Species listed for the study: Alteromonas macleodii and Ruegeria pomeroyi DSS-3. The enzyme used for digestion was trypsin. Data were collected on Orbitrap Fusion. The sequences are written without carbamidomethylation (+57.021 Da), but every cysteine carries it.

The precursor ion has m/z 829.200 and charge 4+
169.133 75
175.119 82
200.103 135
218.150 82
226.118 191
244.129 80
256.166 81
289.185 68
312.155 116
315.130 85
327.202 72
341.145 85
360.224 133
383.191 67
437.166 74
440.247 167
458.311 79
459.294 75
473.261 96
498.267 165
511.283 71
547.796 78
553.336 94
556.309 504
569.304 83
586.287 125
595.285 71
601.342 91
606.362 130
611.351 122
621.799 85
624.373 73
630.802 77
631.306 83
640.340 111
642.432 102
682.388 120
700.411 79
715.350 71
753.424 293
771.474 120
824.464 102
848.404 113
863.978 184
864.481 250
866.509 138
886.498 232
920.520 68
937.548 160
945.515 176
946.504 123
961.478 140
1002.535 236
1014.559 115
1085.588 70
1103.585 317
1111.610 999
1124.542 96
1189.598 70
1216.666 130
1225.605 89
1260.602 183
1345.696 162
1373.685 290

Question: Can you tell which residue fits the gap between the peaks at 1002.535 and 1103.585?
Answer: The spacing comes out at 101.050. That corresponds to threonine (T), residue mass 101.048.

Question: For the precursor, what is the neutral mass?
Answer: 3312.771 Da = 4 × (m/z − 1.00728).

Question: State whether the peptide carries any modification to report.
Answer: No, there is none to report.

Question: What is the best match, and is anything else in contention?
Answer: {"IGGAQAIAALAYGTDTIAPVDKITGPGNAFVAAAK": "99%"}

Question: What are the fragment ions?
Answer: 218.150 y2; 256.166 AIA internal; 289.185 y3; 312.155 PVD internal; 327.202 AIAA internal; 360.224 y4; 383.191 APVD internal; 437.166 YGTD internal; 440.247 PVDK internal; 459.294 y5; 473.261 y10^2; 498.267 b6; 553.336 PVDKI internal; 606.362 y6; 611.351 b7; 682.388 b8; 753.424 b9; 863.978 y18^2; 864.481 y18^2 13C; 866.509 b10; 920.520 y19^2; 937.548 b11; 945.515 y10; 1002.535 y11; 1103.585 y12; 1216.666 y13
Likely interfering peptide: AQDPFRPFETALPQDEALAVLR, 3+, precursor 828.77. Ions: 175.119 y1; 200.103 b2; 315.130 b3; 458.311 y4; 642.432 y6; 715.350 b6; 771.474 y7; 886.498 y8; 1014.559 y9; 1111.610 y10; 1260.602 b11; 1373.685 b12